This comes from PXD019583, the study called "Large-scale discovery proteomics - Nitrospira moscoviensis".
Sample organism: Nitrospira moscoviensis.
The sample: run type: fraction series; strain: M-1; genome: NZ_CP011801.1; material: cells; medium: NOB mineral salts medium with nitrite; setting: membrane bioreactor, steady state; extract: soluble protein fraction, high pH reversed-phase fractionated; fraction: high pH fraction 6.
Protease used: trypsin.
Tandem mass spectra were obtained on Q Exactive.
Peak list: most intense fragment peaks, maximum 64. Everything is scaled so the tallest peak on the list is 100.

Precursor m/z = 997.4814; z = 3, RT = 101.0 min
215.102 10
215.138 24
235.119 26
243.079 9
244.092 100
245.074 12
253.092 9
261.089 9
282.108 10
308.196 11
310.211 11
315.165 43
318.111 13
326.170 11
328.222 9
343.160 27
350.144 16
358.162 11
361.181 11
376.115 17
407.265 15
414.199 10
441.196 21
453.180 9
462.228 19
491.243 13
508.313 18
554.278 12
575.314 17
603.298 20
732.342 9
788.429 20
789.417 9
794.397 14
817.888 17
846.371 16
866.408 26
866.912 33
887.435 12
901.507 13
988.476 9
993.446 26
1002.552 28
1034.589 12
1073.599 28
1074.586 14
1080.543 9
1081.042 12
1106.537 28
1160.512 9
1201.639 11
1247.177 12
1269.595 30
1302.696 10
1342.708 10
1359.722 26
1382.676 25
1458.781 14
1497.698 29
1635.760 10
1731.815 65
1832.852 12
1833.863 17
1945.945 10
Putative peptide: GADVMDEITILTPHDLYLFNEGSHFR, probability 99%
Molecular formula: C134H200N34O42S | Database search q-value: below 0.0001 | Source protein: 1,4-alpha-glucan branching enzyme GlgB (glgB, A0A0K2GH17) | Residues: 7-32 | Organism: Nitrospira moscoviensis | Neutral mass: 2989.422 Da | Order taken from the database: G1-D3, M5-I8, T9-I10, G22-R26
Peak identities:
603.298: y5+
732.342: y6+
846.371: y7+
993.446: y8+
1106.537: y9+
1269.595: y10+
1382.676: y11+
1497.698: y12+
817.888: y13++
1731.815: y14+
866.408: y14++
1832.852: y15+
1945.945: y16+
1080.543: y18++
244.092: b3+
343.160: b4+
358.162: y6-NH3++
315.165: a4+
310.211: int ITI-H2O
328.222: int ITI
350.144: int PHD
376.115: int MDE
866.912: y14++ iso1
1081.042: y18++ iso1
1833.863: y15+ iso1